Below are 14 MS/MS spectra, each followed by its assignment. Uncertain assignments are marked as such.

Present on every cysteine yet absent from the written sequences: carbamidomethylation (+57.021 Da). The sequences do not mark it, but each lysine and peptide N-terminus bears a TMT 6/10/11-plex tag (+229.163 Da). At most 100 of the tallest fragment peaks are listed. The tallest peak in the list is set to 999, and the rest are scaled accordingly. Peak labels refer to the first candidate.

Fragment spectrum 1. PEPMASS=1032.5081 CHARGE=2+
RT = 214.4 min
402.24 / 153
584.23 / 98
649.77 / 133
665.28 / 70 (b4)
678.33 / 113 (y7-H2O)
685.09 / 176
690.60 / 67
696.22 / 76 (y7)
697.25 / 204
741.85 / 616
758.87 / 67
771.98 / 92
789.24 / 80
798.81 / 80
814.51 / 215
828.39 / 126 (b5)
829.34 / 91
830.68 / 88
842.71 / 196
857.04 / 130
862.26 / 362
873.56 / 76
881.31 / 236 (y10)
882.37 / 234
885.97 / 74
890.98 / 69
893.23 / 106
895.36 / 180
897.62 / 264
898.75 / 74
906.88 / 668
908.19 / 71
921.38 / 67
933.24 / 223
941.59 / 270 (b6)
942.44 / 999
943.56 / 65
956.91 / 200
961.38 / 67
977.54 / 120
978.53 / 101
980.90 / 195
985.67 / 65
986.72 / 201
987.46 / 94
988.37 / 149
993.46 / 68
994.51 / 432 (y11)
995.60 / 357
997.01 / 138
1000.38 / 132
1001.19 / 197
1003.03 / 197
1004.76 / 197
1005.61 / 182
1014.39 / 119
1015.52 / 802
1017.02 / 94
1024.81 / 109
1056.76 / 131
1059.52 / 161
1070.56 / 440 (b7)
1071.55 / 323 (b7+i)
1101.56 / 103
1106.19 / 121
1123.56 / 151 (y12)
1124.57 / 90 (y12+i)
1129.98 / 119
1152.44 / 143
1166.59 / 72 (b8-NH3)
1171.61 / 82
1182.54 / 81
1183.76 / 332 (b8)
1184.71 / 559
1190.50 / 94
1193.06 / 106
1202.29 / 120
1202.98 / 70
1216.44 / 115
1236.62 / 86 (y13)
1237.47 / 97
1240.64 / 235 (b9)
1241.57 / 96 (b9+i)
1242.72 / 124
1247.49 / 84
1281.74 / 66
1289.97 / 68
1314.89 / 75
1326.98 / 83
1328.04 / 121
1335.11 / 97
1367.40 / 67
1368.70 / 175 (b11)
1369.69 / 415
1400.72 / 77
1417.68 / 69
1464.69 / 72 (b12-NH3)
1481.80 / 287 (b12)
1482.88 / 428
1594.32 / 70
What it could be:
1. YSGQYLELGGAIDSGAAY	0.90
Modified residues: only the fixed ones; Mass error: -1.6 ppm; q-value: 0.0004; Cleavage: one end was not made by the enzyme

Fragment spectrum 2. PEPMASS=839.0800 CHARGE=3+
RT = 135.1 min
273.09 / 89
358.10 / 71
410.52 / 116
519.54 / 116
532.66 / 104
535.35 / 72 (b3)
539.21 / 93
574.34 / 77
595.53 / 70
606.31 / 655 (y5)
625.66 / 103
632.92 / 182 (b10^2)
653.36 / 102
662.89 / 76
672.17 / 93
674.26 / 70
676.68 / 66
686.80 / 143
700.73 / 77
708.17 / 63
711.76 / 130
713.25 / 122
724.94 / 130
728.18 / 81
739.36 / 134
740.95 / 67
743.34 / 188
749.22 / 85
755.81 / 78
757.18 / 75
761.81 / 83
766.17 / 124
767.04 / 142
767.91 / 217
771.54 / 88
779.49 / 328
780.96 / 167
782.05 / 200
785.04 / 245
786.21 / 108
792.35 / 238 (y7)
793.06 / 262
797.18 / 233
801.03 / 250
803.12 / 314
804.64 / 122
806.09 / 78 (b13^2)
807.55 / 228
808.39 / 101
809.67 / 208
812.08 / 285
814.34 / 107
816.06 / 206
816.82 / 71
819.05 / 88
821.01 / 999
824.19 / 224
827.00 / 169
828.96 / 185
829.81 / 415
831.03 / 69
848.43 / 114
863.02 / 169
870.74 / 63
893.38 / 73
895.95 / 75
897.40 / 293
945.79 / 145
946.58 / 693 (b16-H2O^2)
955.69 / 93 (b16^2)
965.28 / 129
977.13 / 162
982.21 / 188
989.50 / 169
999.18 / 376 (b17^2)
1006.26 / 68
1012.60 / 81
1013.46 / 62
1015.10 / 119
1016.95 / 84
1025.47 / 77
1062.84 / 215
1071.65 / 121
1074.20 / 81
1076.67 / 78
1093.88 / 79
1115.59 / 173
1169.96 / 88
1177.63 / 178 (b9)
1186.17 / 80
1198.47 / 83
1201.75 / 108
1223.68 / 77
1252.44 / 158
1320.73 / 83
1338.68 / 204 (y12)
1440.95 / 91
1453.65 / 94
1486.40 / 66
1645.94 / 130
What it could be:
1. YAAQSSQVLSGCEISVSNETR	0.80

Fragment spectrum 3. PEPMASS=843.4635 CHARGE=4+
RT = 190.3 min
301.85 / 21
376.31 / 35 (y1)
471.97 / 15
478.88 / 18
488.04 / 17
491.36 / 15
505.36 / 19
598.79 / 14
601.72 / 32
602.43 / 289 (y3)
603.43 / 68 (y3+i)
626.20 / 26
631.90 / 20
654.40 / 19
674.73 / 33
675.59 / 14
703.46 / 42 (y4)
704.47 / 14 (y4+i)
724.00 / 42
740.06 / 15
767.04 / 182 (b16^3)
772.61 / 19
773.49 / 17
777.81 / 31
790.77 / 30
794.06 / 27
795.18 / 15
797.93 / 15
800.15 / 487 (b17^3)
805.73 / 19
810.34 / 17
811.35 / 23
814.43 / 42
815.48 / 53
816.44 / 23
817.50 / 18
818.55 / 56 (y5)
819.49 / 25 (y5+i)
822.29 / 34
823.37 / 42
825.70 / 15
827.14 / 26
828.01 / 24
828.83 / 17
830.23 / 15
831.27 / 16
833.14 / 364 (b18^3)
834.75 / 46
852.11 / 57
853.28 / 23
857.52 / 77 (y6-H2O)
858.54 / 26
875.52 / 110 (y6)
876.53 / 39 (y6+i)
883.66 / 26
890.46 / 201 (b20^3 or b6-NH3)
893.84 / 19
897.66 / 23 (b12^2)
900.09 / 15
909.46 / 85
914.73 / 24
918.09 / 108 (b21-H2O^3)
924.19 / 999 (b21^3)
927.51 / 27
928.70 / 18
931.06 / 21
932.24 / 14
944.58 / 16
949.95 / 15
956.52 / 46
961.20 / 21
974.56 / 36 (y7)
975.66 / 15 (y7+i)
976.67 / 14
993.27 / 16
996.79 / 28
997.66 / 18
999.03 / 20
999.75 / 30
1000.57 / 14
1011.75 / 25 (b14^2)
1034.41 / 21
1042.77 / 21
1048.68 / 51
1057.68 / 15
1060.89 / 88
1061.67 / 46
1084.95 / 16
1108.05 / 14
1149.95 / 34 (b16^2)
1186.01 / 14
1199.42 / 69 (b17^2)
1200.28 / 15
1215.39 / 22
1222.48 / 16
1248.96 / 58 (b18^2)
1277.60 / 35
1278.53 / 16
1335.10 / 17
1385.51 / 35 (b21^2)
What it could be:
1. INILHSEDLGKDVEFEVVGDTPEK	0.99
Modified residues: only the fixed ones; Mass error: -0.8 ppm; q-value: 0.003; Cleavage: one end was not made by the enzyme

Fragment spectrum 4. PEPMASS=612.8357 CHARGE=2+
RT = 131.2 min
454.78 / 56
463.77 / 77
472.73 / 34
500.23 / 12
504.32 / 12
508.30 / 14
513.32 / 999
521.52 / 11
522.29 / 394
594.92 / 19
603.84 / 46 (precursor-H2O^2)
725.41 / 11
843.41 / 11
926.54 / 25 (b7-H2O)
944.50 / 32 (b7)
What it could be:
1. VNTPTTTVY	0.85
Modified residues: only the fixed ones; Mass error: -2.6 ppm; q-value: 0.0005; Cleavage: one end was not made by the enzyme

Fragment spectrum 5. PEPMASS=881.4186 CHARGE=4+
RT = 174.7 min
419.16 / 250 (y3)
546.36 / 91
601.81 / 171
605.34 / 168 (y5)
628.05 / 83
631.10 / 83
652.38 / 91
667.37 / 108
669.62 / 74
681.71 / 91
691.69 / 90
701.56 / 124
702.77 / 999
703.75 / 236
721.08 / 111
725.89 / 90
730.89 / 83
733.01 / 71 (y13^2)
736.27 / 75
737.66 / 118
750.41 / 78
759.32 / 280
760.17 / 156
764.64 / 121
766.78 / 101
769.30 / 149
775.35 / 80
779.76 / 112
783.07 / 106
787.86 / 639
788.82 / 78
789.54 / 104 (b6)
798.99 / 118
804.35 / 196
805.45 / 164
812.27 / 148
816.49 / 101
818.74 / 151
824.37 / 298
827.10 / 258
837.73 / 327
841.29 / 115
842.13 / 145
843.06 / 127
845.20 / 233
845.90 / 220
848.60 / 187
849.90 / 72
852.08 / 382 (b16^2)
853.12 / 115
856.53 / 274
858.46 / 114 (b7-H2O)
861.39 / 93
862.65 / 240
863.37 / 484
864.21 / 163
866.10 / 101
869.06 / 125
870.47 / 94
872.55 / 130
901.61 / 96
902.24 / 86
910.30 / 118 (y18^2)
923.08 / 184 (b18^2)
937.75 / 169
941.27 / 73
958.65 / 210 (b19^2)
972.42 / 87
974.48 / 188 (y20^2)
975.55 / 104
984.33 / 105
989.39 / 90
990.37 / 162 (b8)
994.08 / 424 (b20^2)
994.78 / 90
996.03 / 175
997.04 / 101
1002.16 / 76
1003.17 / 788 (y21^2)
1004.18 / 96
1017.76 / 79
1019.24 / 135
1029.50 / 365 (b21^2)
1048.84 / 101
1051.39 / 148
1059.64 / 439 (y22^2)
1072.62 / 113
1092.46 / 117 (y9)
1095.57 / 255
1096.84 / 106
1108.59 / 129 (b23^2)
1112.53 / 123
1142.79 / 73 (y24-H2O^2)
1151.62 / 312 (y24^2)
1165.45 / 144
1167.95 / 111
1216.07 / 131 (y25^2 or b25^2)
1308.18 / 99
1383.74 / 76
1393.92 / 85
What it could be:
1. TTAQASSNTELALGGAAAAAAASDVDQEDSVDER picked at isotope +1	0.85
Modified residues: only the fixed ones; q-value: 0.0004

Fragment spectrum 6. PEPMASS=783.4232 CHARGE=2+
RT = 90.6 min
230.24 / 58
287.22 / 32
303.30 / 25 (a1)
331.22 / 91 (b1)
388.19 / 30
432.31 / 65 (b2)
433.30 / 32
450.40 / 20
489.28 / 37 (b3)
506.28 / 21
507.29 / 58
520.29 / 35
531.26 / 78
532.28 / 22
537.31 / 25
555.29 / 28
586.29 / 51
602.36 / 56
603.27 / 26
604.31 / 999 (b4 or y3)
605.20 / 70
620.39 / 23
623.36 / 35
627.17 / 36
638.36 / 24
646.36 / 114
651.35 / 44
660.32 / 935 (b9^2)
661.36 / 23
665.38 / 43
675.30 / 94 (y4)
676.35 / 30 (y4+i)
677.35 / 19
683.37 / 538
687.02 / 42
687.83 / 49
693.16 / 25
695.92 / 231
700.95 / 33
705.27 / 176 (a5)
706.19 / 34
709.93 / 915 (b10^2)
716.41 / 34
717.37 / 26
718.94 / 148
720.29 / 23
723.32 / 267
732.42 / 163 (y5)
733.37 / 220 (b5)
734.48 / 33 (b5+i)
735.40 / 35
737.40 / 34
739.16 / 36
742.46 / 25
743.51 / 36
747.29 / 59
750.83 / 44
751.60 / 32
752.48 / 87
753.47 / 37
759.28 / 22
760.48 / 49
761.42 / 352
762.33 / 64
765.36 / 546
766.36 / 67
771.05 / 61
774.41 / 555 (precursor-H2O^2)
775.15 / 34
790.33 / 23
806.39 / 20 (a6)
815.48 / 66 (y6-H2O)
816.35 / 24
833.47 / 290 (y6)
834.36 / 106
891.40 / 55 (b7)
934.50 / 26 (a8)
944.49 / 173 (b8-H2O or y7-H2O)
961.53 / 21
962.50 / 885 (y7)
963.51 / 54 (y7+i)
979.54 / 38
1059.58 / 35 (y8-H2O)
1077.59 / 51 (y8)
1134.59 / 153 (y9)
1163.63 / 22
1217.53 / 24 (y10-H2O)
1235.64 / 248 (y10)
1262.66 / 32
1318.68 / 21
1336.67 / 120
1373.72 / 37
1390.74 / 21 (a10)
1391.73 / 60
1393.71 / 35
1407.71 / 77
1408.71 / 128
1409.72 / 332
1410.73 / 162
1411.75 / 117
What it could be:
1. TTGDETGAKVE	0.99
Modified residues: only the fixed ones; Mass error: -2.0 ppm; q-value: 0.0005; Cleavage: one end was not made by the enzyme

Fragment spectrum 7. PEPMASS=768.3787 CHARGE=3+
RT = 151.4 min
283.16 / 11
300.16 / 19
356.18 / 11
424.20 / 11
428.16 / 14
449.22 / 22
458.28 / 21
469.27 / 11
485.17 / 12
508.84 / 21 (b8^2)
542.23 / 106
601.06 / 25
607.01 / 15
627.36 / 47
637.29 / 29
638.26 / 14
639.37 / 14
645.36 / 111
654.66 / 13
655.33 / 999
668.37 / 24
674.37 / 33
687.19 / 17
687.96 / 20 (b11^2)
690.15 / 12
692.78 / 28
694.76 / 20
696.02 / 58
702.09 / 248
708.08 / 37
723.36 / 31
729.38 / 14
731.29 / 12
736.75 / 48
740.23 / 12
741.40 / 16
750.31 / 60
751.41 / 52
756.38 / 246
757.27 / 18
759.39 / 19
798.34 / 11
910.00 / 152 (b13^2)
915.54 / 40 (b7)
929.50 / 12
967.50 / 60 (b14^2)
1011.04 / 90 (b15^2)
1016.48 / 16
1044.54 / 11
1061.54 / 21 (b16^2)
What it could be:
1. DGVLDSVTDQDSKDSTY	0.90
Modified residues: only the fixed ones; Mass error: -3.3 ppm; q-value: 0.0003; Cleavage: one end was not made by the enzyme

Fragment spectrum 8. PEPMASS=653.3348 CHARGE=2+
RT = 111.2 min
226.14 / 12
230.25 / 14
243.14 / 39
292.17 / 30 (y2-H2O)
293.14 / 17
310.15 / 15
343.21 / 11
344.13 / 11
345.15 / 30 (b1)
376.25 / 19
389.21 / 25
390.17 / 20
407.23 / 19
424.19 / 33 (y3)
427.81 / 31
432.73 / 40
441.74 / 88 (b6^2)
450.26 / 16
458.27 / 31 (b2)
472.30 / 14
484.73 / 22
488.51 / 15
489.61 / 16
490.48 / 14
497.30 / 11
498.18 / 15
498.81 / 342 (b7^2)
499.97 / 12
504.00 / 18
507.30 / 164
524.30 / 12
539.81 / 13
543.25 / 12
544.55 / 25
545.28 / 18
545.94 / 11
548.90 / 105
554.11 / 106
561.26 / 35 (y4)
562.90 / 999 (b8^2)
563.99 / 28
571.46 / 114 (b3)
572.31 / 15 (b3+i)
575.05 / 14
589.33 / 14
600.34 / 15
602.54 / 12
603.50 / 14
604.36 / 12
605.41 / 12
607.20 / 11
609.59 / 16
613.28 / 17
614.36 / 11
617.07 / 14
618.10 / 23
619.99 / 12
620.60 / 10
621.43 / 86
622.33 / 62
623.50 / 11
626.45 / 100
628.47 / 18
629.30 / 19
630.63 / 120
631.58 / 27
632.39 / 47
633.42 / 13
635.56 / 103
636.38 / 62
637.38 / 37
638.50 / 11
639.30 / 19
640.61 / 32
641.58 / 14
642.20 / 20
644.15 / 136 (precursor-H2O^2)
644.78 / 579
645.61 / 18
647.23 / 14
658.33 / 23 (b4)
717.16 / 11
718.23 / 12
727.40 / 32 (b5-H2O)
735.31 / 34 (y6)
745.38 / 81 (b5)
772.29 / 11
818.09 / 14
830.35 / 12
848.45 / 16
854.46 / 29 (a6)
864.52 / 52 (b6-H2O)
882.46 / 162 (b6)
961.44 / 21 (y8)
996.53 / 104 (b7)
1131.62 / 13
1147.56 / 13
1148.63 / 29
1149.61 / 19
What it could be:
1. DILSSHNQY	0.99
Modified residues: only the fixed ones; Mass error: -1.0 ppm; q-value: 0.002; Cleavage: one end was not made by the enzyme

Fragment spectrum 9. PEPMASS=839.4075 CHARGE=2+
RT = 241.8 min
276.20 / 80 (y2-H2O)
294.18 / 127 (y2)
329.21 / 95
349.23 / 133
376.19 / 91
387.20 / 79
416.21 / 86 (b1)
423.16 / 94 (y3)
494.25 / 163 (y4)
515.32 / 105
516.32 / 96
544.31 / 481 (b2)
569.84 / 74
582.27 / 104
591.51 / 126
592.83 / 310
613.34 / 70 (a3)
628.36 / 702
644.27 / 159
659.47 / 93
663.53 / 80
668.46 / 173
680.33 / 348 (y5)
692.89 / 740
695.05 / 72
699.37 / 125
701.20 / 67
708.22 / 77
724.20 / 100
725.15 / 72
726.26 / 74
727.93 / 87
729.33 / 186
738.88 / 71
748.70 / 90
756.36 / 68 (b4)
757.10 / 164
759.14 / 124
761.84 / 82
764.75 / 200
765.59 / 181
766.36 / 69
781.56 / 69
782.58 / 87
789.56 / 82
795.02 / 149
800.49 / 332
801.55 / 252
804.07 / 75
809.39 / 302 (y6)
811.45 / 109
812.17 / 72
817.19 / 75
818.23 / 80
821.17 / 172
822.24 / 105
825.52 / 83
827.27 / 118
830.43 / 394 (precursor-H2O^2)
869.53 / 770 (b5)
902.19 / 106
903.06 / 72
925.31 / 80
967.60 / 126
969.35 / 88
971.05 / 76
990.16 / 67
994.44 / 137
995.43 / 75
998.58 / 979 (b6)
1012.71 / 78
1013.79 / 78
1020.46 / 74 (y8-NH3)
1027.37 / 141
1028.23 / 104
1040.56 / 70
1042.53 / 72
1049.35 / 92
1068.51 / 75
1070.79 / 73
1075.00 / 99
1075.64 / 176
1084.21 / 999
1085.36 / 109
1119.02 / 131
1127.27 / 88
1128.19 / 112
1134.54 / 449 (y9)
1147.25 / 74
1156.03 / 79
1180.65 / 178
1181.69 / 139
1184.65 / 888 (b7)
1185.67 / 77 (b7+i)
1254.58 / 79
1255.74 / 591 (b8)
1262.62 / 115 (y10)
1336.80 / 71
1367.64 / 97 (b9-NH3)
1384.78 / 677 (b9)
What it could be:
1. WQPDIEWAEQF	0.99
Modified residues: only the fixed ones; Mass error: -2.0 ppm; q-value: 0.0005; Cleavage: one end was not made by the enzyme

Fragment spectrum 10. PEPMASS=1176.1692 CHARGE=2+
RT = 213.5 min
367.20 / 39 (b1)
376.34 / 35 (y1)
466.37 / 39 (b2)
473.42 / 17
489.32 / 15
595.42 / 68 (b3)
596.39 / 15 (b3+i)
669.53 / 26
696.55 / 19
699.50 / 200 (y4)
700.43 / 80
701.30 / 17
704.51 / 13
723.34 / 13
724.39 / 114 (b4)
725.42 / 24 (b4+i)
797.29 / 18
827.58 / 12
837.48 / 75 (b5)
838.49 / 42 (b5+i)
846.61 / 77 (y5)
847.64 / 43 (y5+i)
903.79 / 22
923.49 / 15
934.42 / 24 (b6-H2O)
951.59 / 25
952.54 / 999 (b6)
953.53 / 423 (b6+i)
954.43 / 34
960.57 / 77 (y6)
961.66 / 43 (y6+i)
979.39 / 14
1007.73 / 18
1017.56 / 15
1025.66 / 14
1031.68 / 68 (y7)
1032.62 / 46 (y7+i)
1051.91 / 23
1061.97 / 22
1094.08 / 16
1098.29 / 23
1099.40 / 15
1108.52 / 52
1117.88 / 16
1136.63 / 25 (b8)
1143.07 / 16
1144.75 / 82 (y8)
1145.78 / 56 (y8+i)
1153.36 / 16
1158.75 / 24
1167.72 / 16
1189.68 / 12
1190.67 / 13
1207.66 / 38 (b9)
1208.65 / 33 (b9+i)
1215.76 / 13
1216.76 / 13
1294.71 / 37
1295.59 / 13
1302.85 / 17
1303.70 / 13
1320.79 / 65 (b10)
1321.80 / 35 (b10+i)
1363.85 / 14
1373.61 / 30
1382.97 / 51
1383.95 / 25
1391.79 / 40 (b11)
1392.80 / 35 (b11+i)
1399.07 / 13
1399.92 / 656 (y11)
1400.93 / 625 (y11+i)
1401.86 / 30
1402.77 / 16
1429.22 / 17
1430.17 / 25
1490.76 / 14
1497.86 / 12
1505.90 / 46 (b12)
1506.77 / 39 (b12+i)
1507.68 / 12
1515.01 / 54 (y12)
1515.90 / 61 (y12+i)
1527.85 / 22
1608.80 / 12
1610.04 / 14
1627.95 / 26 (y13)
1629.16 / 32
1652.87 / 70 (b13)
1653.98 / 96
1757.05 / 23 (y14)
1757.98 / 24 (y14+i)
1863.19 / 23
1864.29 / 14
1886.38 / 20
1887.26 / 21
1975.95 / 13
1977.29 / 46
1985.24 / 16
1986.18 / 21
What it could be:
1. HVEELDPSALANFPLLK	0.99
Modified residues: only the fixed ones; Mass error: -2.7 ppm; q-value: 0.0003; Cleavage: one end was not made by the enzyme

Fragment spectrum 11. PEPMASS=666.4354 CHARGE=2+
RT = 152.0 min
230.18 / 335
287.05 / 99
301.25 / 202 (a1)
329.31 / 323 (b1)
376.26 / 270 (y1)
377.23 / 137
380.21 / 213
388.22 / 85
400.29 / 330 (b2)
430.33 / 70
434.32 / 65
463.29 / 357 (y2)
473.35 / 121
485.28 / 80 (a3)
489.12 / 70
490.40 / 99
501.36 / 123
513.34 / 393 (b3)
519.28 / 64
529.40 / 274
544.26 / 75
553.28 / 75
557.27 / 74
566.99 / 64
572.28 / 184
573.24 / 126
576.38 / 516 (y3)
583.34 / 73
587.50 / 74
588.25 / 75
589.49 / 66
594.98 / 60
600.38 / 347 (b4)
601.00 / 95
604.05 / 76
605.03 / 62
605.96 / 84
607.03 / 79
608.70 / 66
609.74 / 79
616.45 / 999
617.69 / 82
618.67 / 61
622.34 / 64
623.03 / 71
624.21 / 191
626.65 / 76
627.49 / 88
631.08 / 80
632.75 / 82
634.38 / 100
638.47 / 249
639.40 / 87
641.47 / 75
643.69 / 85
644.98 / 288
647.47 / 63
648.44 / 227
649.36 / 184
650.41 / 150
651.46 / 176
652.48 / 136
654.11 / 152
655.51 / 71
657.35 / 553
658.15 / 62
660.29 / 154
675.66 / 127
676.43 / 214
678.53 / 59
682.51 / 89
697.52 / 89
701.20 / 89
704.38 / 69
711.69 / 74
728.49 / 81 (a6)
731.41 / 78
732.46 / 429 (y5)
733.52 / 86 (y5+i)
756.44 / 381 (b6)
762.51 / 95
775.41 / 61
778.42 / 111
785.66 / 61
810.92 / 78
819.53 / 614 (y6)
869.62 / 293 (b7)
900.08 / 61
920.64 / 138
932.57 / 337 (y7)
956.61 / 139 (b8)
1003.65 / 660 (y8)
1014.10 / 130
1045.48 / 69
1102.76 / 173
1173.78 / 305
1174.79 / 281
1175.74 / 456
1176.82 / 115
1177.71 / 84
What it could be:
1. VALSGVLSK	0.99
Modified residues: only the fixed ones; Mass error: -2.1 ppm; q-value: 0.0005; Cleavage: one end was not made by the enzyme

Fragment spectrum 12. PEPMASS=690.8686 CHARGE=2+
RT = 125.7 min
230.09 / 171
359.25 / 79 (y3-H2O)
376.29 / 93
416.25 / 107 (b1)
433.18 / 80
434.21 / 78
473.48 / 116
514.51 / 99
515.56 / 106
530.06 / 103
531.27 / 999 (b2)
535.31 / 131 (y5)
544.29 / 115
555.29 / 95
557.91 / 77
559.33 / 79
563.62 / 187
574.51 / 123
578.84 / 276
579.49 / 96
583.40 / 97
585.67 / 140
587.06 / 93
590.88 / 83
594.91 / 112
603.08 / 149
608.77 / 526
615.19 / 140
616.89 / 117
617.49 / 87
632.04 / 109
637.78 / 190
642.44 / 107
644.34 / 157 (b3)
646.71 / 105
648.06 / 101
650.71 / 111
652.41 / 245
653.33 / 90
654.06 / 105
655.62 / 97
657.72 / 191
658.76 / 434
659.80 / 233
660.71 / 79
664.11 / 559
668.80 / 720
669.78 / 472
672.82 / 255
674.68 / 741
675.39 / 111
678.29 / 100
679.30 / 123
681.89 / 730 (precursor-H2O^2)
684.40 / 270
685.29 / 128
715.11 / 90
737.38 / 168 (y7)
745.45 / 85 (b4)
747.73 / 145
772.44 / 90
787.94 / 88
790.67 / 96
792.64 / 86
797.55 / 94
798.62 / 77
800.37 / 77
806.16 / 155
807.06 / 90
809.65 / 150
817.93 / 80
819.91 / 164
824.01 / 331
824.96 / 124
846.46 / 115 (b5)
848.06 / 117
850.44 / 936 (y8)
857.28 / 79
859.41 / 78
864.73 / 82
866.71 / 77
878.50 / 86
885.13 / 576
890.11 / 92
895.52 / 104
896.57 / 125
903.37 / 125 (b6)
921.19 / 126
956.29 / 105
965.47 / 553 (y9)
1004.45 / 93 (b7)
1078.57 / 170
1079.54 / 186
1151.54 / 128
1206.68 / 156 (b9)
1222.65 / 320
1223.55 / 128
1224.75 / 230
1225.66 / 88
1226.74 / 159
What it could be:
1. WDLTTGTTTR	0.99
Modified residues: only the fixed ones; Mass error: -1.5 ppm; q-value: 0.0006; Cleavage: one end was not made by the enzyme

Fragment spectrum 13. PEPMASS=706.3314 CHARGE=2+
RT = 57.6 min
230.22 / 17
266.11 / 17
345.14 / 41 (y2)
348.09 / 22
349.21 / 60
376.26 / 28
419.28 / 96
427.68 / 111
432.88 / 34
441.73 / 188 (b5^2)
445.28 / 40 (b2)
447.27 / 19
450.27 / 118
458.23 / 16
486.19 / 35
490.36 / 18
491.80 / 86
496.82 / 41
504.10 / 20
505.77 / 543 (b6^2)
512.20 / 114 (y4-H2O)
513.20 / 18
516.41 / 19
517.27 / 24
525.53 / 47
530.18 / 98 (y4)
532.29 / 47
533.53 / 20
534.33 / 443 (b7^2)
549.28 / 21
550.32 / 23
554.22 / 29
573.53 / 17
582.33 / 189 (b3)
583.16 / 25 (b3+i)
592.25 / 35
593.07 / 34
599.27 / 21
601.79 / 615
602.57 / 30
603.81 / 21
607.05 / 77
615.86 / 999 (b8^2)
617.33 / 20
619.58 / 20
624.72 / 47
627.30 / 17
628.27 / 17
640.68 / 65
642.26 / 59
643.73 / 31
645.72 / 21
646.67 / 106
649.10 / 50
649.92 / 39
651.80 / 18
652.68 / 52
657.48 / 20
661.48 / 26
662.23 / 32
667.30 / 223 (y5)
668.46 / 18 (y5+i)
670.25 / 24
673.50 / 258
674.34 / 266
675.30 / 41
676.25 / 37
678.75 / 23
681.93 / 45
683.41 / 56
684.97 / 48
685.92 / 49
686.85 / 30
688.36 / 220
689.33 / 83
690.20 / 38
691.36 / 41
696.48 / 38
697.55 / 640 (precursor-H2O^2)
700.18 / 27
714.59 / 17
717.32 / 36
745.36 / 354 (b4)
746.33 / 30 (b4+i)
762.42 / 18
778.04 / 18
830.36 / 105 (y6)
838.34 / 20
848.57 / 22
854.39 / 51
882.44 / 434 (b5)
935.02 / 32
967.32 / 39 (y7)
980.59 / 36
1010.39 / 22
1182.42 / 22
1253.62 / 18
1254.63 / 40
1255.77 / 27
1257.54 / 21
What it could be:
1. SQHYHQGYY	0.99
Modified residues: only the fixed ones; Mass error: -2.6 ppm; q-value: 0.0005; Cleavage: one end was not made by the enzyme

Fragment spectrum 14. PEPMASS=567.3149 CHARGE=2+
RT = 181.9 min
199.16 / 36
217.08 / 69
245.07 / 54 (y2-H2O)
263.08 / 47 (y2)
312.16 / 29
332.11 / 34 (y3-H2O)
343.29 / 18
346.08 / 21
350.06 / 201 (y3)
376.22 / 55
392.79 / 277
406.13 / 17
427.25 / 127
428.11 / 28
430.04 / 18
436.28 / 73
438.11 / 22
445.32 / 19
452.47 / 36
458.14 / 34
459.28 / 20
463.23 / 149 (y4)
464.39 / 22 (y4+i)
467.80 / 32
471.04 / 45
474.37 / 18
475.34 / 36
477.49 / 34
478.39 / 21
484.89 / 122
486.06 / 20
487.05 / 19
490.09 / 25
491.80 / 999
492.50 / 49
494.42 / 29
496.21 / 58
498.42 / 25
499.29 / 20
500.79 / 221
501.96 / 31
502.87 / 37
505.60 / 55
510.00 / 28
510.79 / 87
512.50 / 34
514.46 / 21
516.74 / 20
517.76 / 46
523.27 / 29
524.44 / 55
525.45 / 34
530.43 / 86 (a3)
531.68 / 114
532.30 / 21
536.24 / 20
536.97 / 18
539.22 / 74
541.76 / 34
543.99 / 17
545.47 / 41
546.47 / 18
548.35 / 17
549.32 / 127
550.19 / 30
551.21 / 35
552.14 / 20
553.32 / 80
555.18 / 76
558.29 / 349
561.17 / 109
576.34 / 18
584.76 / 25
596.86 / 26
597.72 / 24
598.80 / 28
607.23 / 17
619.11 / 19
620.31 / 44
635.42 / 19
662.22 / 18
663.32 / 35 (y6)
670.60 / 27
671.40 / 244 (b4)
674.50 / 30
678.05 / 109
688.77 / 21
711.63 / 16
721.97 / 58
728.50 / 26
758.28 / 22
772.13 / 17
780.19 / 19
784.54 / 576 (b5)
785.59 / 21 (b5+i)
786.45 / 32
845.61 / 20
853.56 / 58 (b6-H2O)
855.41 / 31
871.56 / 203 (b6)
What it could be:
1. IQSILSED	0.99
Modified residues: only the fixed ones; Mass error: -2.3 ppm; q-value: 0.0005; Cleavage: one end was not made by the enzyme

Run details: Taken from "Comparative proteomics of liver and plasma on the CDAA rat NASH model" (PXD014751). Species of origin: Rattus norvegicus. Sample details: strain: Han Wistar (RjHan:WI); time: 12 weeks on diet; diet: CDAA and CSAA animals mixed in one TMT plex. The digestion used trypsin. Measured on Orbitrap Fusion Lumos (CID). Low-resolution MS/MS; allow 0.5 m/z on fragment masses.